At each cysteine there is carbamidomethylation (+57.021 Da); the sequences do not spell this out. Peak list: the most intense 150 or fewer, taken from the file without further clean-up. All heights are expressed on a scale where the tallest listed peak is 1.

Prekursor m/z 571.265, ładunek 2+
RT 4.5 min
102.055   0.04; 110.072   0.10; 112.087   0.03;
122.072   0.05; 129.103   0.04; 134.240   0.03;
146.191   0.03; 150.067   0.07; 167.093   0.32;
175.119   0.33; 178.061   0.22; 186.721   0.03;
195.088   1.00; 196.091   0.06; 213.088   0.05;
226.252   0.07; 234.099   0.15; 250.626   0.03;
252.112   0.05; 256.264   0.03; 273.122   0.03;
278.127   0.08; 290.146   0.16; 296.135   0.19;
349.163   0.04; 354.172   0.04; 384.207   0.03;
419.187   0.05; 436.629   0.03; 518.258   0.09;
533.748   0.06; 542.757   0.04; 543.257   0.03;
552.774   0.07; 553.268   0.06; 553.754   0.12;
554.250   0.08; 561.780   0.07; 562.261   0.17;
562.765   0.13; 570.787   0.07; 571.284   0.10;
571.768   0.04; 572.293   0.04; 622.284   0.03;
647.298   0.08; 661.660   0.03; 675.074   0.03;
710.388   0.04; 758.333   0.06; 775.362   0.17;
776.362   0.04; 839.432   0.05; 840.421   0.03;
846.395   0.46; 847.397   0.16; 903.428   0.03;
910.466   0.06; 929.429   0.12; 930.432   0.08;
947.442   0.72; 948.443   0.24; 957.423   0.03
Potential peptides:
  GHTAQEVEDR - 0.99
Mods: none
Matched intensity: 73%
Stretches of unproven order: none
Fragment ions:
y1 175.119
y2 290.146
y3 419.187
y4 518.258
y5 647.298
y6 775.362
y7 846.395
y8 947.442
y9++ 542.757
b2 195.088
b3 296.135
y2-NH3 273.122
y6-NH3 758.333
y8-H2O 929.429
y9-H2O++ 533.748
b3-H2O 278.127
b4-H2O 349.163
a2 167.093
prec-H2O++ 562.261
E immonium 102.055
H immonium 110.072
R-NH3 immonium 112.087
b2 isotope 196.091
y9++ isotope 543.257
prec-H2O++ isotope 562.765
y6 isotope 776.362
y7 isotope 847.397
y8-H2O isotope 930.432
y8 isotope 948.443

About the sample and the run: Digest: trypsin. MS used: Orbitrap Exploris 480.